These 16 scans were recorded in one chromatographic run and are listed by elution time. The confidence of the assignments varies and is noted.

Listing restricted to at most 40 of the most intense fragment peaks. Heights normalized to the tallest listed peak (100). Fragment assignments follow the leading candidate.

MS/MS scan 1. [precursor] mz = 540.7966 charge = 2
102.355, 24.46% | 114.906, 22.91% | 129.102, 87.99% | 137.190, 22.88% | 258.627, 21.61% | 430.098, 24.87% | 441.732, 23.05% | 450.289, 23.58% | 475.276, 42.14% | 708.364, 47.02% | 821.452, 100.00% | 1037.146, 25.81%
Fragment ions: y(1)-H2O = 129.10; y(3) = 450.29; y(7)^2+ = 475.28; y(5) = 708.36; y(6) = 821.45
Possible identities:
1) MKIEEFRK (almost certain)
Modified residues: none
Calculated monoisotopic mass: 1079.5798 Da
Backbone bonds with an ion: 4 of 7

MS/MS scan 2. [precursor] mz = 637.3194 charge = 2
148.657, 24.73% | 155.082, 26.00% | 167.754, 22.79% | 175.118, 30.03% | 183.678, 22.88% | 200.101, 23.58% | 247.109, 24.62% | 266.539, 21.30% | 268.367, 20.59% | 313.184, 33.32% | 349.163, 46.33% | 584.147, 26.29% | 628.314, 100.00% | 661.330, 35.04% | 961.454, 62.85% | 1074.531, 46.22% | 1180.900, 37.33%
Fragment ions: y(1) = 175.12; b(2) = 200.10; b(3) = 313.18; y(3) = 349.16; precursor-H2O^2+ = 628.31; y(9) = 961.45; y(10) = 1074.53
Possible identities:
1) QALGNENVVACR (highly likely)
Modified residues: none
Calculated monoisotopic mass: 1272.6245 Da
Backbone bonds with an ion: 4 of 11

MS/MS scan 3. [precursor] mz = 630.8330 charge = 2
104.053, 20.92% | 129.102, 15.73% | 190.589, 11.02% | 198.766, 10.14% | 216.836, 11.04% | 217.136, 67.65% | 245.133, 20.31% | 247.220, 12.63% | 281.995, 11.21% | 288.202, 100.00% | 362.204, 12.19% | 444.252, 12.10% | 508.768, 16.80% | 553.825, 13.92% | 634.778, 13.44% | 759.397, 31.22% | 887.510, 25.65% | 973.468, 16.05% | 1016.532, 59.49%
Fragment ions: imm M = 104.05; a(2) = 217.14; b(2) = 245.13; y(2) = 288.20; y(7)^2+ = 444.25; y(8)^2+ = 508.77; y(6) = 759.40; y(7) = 887.51; b(8) = 973.47; y(8) = 1016.53
Possible identities:
1) MIEKENLDIR (highly likely)
Modified residues: none
Calculated monoisotopic mass: 1259.6544 Da
Backbone bonds with an ion: 4 of 9

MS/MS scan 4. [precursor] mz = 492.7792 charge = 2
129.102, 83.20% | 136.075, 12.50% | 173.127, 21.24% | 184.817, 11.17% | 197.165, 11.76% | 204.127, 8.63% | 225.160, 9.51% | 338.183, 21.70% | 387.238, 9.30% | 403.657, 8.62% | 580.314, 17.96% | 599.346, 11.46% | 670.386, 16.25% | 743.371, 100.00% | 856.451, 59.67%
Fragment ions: imm Y = 136.08; b(2)-NH3 = 225.16; y(2) = 338.18; b(3)-H2O = 387.24; y(4) = 580.31; y(5) = 743.37; y(6) = 856.45
Possible identities:
1) KLYLEYR (almost certain)
Modified residues: none
Calculated monoisotopic mass: 983.5440 Da
Backbone bonds with an ion: 4 of 6

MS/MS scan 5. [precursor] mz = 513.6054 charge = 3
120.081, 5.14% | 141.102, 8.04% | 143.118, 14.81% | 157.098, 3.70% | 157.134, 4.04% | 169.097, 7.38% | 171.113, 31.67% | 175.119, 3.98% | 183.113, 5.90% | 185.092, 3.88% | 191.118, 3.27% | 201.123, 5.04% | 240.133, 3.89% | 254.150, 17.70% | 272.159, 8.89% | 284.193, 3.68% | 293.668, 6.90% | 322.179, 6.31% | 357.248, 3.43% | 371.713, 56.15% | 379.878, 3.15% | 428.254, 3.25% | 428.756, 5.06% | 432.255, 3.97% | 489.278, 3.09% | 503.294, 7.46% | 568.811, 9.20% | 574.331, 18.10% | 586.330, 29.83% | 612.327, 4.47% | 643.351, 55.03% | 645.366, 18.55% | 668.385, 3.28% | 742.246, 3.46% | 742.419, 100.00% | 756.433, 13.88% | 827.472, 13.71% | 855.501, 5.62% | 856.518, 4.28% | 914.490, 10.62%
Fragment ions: imm F = 120.08; y(1) = 175.12; a(2) = 191.12; y(4) = 432.26; y(11)^2+ = 568.81; y(12)^2+ = 612.33; y(6) = 668.39
Possible identities:
1) FAPSPTGNVHVGSLR (highly likely)
Modified residues: none
Calculated monoisotopic mass: 1537.8001 Da
Backbone bonds with an ion: 5 of 14
Probable co-eluting peptide: LSALGPGGLSR/2 at m/z 514.30, with b(2) = 201.12; b(3) = 272.16; y(5) = 489.28; y(6) = 586.33; y(7) = 643.35; y(8) = 756.43; y(9) = 827.47

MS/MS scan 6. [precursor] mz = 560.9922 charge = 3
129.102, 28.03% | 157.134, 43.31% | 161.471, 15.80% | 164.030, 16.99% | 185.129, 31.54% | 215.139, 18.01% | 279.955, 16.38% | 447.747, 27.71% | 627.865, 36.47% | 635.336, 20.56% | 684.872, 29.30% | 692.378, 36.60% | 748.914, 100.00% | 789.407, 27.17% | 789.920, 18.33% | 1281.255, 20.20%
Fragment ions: y(1)-H2O = 129.10; a(2) = 157.13; b(2) = 185.13; y(11)^2+ = 627.87; y(12)^2+ = 692.38; y(13)^2+ = 748.91
Possible identities:
1) ALLEADANLRPELKK (about even)

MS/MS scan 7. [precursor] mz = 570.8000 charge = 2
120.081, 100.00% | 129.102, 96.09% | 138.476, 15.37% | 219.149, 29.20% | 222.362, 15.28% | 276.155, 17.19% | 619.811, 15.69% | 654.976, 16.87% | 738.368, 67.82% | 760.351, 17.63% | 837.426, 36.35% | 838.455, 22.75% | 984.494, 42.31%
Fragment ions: imm F = 120.08; a(2) = 129.10; y(2) = 276.16; y(6) = 738.37; y(7) = 837.43; y(8) = 984.49
Possible identities:
1) GVFVDYALEK (highly likely)
Modified residues: none
Calculated monoisotopic mass: 1139.5863 Da
Backbone bonds with an ion: 4 of 9

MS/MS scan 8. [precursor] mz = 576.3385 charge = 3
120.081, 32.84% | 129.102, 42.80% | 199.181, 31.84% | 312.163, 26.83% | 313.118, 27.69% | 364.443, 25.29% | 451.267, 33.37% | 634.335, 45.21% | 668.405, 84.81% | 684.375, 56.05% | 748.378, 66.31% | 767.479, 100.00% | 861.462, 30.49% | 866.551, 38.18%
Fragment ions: b(2)-NH3^2+ = 120.08; y(6) = 634.34; b(6) = 668.41; y(7)-CH4SO = 684.38; y(7) = 748.38; b(7) = 767.48; y(8) = 861.46; b(8) = 866.55
Possible identities:
1) RVIPTTVVINGALM[Oxidation]AR (highly likely)
Modified residues: oxidation on M14
Calculated monoisotopic mass: 1725.9924 Da
Backbone bonds with an ion: 5 of 15

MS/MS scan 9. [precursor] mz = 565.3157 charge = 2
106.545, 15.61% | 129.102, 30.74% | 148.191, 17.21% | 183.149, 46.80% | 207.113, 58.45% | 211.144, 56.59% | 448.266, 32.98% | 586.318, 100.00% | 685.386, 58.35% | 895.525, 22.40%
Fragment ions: y(1)-H2O = 129.10; internal-PL-CO = 183.15; a(2) = 207.11; internal-PL = 211.14; y(8)^2+ = 448.27; y(5) = 586.32; y(6) = 685.39; y(8) = 895.53
Possible identities:
1) SFPLVPINDK (highly likely)
Modified residues: none
Calculated monoisotopic mass: 1128.6179 Da
Backbone bonds with an ion: 3 of 9

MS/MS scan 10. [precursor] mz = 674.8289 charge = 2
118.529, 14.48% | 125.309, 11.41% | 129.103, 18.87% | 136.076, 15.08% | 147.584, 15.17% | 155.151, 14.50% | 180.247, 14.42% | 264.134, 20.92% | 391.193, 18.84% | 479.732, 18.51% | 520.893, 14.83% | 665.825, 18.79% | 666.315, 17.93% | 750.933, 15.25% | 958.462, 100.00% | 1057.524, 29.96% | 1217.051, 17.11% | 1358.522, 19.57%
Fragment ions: imm Y = 136.08; a(2) = 264.13; b(3) = 391.19; y(7)^2+ = 479.73; precursor-H2O^2+ = 665.83; precursor-NH3^2+ = 666.32; y(7) = 958.46; y(8) = 1057.52
Possible identities:
1) QYVPEELWER (about even)

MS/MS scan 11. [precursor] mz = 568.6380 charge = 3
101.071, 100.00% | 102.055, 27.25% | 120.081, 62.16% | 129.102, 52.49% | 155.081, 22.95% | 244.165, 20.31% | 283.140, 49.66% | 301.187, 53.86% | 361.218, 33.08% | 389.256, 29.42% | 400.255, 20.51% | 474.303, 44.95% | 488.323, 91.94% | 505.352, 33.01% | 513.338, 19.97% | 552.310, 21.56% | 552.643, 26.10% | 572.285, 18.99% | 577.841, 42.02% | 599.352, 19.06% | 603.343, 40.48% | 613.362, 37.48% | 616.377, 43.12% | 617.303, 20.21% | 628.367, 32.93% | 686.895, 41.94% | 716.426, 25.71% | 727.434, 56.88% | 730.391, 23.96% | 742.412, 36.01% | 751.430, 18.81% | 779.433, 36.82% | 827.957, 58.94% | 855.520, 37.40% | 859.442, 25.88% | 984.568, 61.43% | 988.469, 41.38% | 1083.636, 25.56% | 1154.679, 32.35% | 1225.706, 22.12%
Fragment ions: imm E = 102.06; y(3) = 361.22; y(4) = 474.30; y(5) = 603.34; b(5) = 617.30; y(6) = 716.43; b(6) = 730.39; b(7) = 859.44; b(8) = 988.47
Possible identities:
1) IREMSIEELELSVR (almost certain)
Modified residues: none
Calculated monoisotopic mass: 1702.8924 Da
Backbone bonds with an ion: 7 of 13
Probable co-eluting peptide: KFLVQPGQFAAVEKVDIVGPK/4 at m/z 568.33, with y(2) = 244.17; y(3) = 301.19; b(3) = 389.26; y(4) = 400.26; b(4) = 488.32; y(5) = 513.34; b(5) = 616.38; y(6) = 628.37; y(7) = 727.43; y(9) = 984.57; y(10) = 1083.64; y(11) = 1154.68; y(12) = 1225.71

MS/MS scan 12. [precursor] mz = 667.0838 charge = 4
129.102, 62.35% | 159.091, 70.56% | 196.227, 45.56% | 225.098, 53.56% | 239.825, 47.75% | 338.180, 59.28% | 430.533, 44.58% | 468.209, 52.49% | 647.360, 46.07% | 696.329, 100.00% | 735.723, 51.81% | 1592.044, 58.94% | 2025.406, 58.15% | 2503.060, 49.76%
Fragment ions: y(1)-H2O = 129.10; imm W = 159.09; b(2) = 225.10; b(3) = 338.18; y(4) = 468.21; y(6) = 696.33
Possible identities:
1) SHLPVIIDPSHATGINWMVESM[Oxidation]SK (about even)

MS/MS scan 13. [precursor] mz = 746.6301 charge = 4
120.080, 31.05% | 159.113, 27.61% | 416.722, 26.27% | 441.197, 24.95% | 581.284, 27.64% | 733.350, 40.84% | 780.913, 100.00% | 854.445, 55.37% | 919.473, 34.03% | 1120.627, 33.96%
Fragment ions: imm F = 120.08; internal-PEDV = 441.20; b(7) = 733.35; y(14)^2+ = 780.91; y(15)^2+ = 854.45; y(10) = 1120.63
Possible identities:
1) MGKSSIEVESVEFPEDVTQADFVAKLK (about even)

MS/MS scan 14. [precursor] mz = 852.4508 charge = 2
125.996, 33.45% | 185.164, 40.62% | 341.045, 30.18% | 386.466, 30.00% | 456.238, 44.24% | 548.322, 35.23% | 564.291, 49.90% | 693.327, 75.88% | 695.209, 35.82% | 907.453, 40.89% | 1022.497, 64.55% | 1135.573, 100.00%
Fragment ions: a(2) = 185.16; b(5) = 456.24; y(5) = 564.29; y(6) = 693.33; y(8) = 907.45; y(9) = 1022.50; y(10) = 1135.57
Possible identities:
1) VIGADIIDTIEGFNAR (highly likely)
Modified residues: none
Calculated monoisotopic mass: 1702.8890 Da
Backbone bonds with an ion: 6 of 15

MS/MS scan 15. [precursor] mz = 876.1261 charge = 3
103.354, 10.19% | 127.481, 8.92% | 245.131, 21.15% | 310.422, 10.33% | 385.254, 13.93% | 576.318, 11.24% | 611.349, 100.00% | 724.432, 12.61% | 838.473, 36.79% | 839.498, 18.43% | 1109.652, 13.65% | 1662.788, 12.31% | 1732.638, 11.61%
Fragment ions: b(2) = 245.13; y(3) = 385.25; b(5) = 576.32; y(5) = 611.35; y(6) = 724.43; y(7) = 838.47
Possible identities:
1) MLIAFLENNINEDGTINIPEPLR (highly likely)
Modified residues: none
Calculated monoisotopic mass: 2625.3472 Da
Backbone bonds with an ion: 6 of 22

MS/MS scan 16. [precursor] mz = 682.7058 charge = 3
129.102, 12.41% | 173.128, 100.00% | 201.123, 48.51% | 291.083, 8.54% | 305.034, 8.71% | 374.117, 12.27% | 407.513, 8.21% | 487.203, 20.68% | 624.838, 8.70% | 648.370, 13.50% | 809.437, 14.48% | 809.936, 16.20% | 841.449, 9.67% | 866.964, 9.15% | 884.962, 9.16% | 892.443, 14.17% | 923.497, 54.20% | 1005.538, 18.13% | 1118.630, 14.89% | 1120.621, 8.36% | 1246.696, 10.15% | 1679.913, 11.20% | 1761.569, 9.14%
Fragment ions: y(1)-H2O = 129.10; a(2) = 173.13; b(2) = 201.12; internal-DEE = 374.12; internal-LDEE = 487.20; y(6) = 648.37; y(14)^2+ = 809.44; y(14)^2+ 13C = 809.94; y(15)^2+ = 866.96; b(16)-H2O^2+ = 884.96; y(8) = 892.44; y(16)^2+ = 923.50; y(9) = 1005.54; y(10) = 1118.63; y(11) = 1246.70
Possible identities:
1) TVLDEEIKLIEDMGVTIK (highly likely)
Modified residues: none
Calculated monoisotopic mass: 2045.0966 Da
Backbone bonds with an ion: 8 of 17

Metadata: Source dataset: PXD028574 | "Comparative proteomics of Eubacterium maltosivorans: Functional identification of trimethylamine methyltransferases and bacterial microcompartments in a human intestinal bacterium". organism=Eubacterium maltosivorans. Cell pellets were sonicated, reduced (DTT), denatured (urea), alkylated (acrylamide), cleaned up by PAC on speedbeads, trypsin-digested overnight; peptides analysed by nanoLC-MS/MS on an Orbitrap Exploris 480. Recorded for this sample: material: cells; medium: basal medium with 2.5 g/L peptone and 2.5 g/L yeast extract; time: late exponential phase. Peptides were produced with trypsin as the protease. The mass spectrometer used was Orbitrap Exploris 480, with HCD as the fragmentation method.